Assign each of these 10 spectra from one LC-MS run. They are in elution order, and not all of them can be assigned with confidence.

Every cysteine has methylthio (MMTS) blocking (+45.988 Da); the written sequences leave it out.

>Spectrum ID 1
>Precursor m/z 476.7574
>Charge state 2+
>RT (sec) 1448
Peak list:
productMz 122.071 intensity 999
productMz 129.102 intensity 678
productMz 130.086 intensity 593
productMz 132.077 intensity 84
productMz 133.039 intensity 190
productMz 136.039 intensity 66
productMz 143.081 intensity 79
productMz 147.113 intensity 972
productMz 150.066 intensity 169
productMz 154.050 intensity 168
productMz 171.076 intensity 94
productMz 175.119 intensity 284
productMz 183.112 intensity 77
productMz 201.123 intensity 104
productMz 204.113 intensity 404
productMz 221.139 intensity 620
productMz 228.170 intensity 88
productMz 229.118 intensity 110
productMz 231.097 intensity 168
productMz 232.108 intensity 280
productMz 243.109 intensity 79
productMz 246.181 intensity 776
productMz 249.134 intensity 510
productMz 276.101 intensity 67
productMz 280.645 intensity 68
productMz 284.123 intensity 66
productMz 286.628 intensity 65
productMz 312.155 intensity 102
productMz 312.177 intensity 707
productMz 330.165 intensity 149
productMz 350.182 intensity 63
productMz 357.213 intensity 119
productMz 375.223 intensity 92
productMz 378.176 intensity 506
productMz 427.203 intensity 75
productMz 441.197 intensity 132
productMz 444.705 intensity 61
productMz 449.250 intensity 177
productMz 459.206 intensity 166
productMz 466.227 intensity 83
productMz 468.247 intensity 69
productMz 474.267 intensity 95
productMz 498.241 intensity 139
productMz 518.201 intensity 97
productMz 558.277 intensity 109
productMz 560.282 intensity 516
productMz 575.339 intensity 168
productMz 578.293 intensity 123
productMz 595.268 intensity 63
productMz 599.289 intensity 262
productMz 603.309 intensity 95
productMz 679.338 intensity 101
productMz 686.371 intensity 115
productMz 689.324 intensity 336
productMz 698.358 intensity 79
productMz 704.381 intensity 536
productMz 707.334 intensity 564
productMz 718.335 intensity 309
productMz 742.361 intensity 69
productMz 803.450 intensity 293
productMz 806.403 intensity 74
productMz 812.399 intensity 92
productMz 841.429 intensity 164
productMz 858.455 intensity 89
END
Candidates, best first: no confident match
Several fragments fit a peptide of similar m/z: NQM[Oxidation]QVNVTADHR, charge 3, m/z 476.89; its peaks: 175.119 [y1] | 243.109 [b2] | 312.177 [y2] | 427.203 [y3] | 498.241 [y4] | 518.201 [b4] | 599.289 [y5] | 698.358 [y6] | 812.399 [y7]

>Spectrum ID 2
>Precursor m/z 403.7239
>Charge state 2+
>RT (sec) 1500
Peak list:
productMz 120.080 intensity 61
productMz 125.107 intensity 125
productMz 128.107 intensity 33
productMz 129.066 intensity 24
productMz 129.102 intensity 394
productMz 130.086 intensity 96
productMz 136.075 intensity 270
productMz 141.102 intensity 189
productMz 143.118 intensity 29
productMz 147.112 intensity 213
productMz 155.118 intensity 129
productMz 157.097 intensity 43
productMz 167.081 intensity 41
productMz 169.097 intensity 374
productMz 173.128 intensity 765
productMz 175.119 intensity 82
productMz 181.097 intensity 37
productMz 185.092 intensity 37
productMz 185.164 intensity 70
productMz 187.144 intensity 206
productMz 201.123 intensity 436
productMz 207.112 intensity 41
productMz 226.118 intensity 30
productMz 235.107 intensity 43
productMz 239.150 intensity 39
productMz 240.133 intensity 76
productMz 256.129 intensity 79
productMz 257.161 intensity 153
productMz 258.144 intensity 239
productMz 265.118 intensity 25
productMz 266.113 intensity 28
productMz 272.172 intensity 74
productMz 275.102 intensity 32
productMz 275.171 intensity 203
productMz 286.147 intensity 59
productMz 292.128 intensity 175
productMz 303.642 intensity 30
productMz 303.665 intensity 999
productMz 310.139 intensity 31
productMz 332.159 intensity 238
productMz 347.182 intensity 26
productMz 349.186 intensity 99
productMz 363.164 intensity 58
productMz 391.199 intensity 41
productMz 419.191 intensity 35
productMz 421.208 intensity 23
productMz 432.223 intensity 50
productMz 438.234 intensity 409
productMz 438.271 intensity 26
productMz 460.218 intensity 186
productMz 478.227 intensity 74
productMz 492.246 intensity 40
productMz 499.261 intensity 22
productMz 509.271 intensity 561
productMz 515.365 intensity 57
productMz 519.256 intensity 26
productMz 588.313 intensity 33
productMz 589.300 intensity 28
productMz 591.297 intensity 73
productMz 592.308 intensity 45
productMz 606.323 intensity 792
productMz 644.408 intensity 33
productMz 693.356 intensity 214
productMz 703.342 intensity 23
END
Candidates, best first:
1. LSPAYQK (98%)
Theoretical neutral mass: 805.4334 Da; Bond coverage: 6 of 6; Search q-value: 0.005; Residues the ladder does not order: none
Assignments: 147.112 [y1] | 275.171 [y2] | 438.234 [y3] | 509.271 [y4] | 606.323 [y5] | 303.665 [y5++] | 693.356 [y6] | 347.182 [y6++] | 201.123 [b2] | 129.102 [y1-H2O] | 130.086 [y1-NH3] | 257.161 [y2-H2O] | 258.144 [y2-NH3] | 421.208 [y3-NH3] | 492.246 [y4-NH3] | 589.300 [y5-NH3] | 173.128 [a2] | 141.102 [int(PA-CO)] | 157.097 [int(SP-CO)] | 167.081 [int(SP-H2O)] | 169.097 [int(PA)] | 185.092 [int(SP)] | 207.112 [int(AY-CO)] | 235.107 [int(AY)] | 256.129 [int(SPA)] | 292.128 [int(YQ)] | 332.159 [int(PAY)] | 363.164 [int(AYQ)] | 419.191 [int(SPAY)] | 460.218 [int(PAYQ)] | 136.075 [imm. Y]

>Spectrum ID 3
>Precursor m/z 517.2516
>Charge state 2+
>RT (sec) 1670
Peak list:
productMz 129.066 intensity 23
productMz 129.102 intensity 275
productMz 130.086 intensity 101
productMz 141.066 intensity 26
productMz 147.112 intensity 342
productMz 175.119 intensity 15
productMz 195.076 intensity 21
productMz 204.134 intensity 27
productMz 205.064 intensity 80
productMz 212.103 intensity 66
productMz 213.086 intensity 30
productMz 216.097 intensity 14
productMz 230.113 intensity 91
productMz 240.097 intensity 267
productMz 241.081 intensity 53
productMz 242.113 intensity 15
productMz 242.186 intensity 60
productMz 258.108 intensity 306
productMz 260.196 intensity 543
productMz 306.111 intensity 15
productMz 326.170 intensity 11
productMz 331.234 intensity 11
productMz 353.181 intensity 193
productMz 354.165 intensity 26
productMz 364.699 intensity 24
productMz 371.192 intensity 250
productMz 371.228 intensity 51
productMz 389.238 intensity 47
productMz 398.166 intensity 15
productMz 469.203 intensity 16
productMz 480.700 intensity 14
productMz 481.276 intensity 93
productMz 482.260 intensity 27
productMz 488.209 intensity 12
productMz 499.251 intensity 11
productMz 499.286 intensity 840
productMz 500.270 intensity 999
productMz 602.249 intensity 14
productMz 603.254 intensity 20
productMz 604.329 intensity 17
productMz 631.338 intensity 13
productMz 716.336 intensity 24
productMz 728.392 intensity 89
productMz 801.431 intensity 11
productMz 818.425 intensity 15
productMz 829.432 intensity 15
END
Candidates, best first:
1. M[Oxidation]GTPANDALK (90%)
Theoretical neutral mass: 1032.4910 Da; Bond coverage: 6 of 9; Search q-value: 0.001; Organism: Marchantia polymorpha; Residues the ladder does not order: M1-G2, A5-D7
Assignments: 147.112 [y1] | 260.196 [y2] | 331.234 [y3] | 631.338 [y6] | 728.392 [y7] | 364.699 [y7++] | 829.432 [y8] | 205.064 [b2] | 306.111 [b3] | 129.102 [y1-H2O] | 130.086 [y1-NH3] | 242.186 [y2-H2O] | 141.066 [b2-CH4SO] | 242.113 [b3-CH4SO] | 398.166 [int(PAND)] | 469.203 [int(PANDA)]

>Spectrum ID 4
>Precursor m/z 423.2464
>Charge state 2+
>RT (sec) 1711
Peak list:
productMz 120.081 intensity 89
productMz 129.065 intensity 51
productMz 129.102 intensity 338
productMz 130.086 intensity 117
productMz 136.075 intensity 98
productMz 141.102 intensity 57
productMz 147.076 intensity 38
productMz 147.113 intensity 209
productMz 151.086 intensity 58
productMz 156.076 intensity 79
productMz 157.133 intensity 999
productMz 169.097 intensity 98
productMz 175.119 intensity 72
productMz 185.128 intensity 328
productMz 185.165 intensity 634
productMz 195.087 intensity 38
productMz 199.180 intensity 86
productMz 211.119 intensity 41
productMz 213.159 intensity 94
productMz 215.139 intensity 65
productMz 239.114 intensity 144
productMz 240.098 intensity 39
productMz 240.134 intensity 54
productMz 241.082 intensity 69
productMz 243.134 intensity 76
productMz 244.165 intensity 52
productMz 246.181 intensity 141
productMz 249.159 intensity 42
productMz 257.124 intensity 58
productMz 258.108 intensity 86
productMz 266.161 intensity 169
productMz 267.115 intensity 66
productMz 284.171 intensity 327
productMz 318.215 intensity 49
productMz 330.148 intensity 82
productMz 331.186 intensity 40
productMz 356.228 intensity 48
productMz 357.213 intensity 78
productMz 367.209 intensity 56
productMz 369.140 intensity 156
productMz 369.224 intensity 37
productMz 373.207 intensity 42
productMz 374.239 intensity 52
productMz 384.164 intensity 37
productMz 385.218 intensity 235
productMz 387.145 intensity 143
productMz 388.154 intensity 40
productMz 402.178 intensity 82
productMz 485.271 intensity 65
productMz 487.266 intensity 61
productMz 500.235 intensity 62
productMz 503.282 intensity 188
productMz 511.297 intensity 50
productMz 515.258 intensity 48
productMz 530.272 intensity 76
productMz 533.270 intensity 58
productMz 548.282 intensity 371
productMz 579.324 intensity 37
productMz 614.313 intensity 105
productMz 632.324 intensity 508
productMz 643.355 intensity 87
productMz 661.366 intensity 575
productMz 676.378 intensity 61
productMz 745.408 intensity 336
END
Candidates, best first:
1. ALLYTHK (90%)
Theoretical neutral mass: 844.4807 Da; Bond coverage: 5 of 6; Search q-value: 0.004; Organism: Marchantia polymorpha; Residues the ladder does not order: A1-L2
Assignments: 147.113 [y1] | 284.171 [y2] | 385.218 [y3] | 548.282 [y4] | 661.366 [y5] | 331.186 [y5++] | 185.128 [b2] | 129.102 [y1-H2O] | 130.086 [y1-NH3] | 266.161 [y2-H2O] | 367.209 [y3-H2O] | 530.272 [y4-H2O] | 643.355 [y5-H2O] | 157.133 [a2] | 211.119 [int(TH-CO)] | 239.114 [int(TH)] | 384.164 [int(YTH-H2O)] | 402.178 [int(YTH)] | 515.258 [int(LYTH)] | 136.075 [imm. Y]

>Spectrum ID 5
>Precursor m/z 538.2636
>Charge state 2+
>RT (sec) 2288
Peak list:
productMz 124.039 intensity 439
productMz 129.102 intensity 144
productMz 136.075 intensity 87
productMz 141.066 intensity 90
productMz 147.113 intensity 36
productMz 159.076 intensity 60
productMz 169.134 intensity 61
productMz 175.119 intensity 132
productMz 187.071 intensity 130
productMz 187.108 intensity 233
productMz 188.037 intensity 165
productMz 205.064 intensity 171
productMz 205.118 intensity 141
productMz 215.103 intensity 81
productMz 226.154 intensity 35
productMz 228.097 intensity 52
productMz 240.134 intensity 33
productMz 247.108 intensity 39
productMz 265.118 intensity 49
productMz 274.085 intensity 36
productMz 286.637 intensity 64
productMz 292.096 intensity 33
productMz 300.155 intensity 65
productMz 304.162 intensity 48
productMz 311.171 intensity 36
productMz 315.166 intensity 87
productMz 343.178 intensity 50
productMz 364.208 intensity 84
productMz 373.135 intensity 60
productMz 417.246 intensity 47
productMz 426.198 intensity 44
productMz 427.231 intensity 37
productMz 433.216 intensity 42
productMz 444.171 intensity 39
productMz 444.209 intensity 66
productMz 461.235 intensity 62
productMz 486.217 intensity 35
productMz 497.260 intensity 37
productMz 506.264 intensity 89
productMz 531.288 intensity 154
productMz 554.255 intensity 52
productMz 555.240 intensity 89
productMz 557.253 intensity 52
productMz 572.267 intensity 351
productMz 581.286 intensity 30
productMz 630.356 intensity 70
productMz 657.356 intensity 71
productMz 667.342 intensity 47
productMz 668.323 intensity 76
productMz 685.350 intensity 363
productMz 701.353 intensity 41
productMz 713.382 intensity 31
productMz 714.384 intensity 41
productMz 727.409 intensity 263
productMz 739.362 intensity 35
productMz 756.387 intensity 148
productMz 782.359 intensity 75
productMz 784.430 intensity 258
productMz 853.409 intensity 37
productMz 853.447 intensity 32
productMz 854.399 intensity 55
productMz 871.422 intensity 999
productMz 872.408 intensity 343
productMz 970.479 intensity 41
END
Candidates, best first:
1. GM[Oxidation]SGPVNIER (99%)
Theoretical neutral mass: 1074.5128 Da; Bond coverage: 8 of 9; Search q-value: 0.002; Residues the ladder does not order: G1-M2
Assignments: 175.119 [y1] | 304.162 [y2] | 417.246 [y3] | 531.288 [y4] | 630.356 [y5] | 727.409 [y6] | 364.208 [y6++] | 784.430 [y7] | 205.064 [b2] | 292.096 [b3] | 853.447 [y8-H2O] | 427.231 [y8-H2O++] | 141.066 [b2-CH4SO] | 228.097 [b3-CH4SO] | 274.085 [b3-H2O] | 506.264 [p-CH4SO++]

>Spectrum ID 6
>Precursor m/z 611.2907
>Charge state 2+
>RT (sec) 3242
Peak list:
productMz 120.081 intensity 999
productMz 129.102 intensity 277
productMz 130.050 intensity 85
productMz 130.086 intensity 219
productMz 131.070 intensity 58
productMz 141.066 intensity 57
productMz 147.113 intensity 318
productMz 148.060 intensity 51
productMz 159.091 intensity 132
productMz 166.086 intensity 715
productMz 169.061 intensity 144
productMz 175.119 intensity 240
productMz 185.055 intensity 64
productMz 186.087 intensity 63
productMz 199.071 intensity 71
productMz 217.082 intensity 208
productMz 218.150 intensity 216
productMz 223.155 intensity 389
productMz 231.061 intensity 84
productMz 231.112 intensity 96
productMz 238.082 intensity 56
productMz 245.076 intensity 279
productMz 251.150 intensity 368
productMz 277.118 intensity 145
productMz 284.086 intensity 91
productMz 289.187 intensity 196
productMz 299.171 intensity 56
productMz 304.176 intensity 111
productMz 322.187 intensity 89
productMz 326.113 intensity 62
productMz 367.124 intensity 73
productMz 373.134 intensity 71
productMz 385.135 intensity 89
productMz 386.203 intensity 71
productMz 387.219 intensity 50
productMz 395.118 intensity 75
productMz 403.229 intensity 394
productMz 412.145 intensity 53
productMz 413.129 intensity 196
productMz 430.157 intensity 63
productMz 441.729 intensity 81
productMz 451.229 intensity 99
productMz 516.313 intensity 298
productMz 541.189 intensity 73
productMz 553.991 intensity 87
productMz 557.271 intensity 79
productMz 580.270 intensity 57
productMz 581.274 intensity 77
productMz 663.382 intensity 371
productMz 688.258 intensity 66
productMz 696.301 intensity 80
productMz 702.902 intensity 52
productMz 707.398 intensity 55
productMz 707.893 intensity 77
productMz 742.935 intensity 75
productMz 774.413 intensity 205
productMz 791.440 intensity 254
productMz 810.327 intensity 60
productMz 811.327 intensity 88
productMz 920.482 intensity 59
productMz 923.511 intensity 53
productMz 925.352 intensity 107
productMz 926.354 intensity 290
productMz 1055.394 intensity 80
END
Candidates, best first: no confident match

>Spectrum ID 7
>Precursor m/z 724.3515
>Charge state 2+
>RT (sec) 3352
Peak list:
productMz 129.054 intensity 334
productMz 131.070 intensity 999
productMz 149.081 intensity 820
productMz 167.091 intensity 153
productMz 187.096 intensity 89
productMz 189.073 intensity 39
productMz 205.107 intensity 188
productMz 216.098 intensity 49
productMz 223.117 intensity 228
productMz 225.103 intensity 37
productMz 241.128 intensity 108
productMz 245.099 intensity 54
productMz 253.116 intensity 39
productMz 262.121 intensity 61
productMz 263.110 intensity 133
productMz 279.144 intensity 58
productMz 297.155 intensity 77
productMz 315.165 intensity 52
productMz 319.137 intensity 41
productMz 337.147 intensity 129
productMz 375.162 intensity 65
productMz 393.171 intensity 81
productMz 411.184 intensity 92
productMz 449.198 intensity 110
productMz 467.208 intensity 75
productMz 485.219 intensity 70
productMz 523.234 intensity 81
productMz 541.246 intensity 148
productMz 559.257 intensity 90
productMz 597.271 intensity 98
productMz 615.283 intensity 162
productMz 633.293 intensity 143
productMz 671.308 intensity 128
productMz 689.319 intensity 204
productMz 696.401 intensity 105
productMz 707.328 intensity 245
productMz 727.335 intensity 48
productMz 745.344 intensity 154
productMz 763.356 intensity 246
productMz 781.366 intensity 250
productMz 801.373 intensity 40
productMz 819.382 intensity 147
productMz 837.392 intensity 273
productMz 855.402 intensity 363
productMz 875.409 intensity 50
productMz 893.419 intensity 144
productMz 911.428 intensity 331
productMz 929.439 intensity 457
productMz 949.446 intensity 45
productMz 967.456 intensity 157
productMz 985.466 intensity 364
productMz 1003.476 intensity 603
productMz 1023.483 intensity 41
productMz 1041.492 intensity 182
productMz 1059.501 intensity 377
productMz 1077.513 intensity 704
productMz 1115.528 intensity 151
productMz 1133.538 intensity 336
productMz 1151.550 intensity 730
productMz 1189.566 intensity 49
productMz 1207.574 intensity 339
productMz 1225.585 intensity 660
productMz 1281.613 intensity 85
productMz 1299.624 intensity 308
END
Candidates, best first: no confident match

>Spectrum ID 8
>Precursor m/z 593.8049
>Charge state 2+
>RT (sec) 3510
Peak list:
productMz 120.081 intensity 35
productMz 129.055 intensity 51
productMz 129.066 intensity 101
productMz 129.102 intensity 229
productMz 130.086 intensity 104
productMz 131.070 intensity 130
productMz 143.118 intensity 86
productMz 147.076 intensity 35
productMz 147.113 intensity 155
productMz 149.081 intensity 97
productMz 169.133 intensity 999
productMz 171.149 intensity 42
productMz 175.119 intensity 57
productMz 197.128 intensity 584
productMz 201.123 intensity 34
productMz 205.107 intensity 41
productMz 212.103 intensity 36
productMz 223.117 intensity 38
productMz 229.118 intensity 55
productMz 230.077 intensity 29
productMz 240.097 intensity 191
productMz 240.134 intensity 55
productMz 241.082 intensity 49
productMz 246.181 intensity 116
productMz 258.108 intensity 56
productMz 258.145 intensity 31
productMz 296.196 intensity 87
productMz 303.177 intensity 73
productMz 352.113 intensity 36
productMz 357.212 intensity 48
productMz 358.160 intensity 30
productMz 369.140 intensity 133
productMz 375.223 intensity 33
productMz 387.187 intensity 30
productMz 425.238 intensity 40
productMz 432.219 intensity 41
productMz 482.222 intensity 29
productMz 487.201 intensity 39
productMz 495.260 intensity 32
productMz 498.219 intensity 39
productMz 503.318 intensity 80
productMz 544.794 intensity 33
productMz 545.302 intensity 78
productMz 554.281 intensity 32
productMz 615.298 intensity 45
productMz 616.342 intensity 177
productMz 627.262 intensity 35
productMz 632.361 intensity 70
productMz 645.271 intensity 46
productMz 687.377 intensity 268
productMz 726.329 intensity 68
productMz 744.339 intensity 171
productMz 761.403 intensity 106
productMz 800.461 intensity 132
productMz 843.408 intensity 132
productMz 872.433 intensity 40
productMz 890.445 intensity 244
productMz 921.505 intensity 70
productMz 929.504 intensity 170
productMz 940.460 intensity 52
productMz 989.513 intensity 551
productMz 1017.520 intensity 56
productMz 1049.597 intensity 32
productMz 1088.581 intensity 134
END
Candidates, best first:
1. EQELAALEQR (99%)
Theoretical neutral mass: 1185.5990 Da; Bond coverage: 8 of 9; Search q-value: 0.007; Organism: Marchantia polymorpha; Residues the ladder does not order: E1-Q2
Assignments: 175.119 [y1] | 303.177 [y2] | 432.219 [y3] | 545.302 [y4] | 616.342 [y5] | 687.377 [y6] | 800.461 [y7] | 929.504 [y8] | 258.108 [b2] | 240.097 [b2-H2O] | 241.082 [b2-NH3] | 369.140 [b3-H2O] | 482.222 [b4-H2O]

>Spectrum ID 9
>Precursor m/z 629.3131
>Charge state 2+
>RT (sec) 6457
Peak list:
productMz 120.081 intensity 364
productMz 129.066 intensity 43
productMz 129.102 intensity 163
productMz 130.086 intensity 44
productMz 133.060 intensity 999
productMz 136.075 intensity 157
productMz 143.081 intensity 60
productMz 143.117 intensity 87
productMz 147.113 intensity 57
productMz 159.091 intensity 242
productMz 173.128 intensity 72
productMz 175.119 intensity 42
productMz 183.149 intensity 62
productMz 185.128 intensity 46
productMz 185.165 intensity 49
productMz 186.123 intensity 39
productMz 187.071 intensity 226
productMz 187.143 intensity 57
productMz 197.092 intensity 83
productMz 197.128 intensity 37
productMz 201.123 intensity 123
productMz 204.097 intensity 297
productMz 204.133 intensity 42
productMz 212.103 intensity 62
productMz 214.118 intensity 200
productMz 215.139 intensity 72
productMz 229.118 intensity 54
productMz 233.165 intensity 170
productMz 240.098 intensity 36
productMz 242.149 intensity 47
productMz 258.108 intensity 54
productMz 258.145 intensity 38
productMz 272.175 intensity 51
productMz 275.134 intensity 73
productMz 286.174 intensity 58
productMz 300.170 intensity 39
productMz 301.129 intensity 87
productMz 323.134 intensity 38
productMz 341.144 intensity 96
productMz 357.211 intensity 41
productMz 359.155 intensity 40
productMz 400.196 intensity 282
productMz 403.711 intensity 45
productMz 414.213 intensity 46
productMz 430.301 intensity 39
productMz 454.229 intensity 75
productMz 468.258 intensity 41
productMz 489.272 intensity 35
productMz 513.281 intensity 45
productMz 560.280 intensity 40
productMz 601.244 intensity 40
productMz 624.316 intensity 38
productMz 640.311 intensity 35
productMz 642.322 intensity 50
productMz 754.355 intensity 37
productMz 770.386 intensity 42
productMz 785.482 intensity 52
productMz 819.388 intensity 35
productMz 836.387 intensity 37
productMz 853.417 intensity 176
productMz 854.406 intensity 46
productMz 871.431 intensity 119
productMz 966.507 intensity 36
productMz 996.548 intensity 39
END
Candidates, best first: unknown

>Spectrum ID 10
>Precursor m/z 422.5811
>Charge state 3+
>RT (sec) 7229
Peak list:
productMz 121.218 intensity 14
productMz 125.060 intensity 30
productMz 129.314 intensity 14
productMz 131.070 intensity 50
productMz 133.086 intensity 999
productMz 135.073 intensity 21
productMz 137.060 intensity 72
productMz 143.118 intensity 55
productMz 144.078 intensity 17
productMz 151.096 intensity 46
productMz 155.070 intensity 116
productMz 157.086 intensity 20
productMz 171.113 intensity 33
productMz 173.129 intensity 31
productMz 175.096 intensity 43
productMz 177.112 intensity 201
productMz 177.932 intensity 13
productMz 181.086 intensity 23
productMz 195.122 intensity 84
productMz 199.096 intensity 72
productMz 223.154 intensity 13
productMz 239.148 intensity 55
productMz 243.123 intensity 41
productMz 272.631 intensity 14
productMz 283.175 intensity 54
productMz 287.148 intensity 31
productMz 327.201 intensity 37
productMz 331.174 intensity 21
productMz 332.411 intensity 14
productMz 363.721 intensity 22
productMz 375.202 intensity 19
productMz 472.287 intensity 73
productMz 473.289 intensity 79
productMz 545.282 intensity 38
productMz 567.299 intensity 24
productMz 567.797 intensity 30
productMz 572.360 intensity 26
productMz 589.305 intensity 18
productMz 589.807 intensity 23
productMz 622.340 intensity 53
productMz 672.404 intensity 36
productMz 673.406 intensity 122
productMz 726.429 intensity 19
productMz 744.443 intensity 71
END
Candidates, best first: no confident match

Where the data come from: The sample derives from Marchantia polymorpha. Digestion: trypsin. Fragmentation: HCD; instrument: Orbitrap Exploris 480.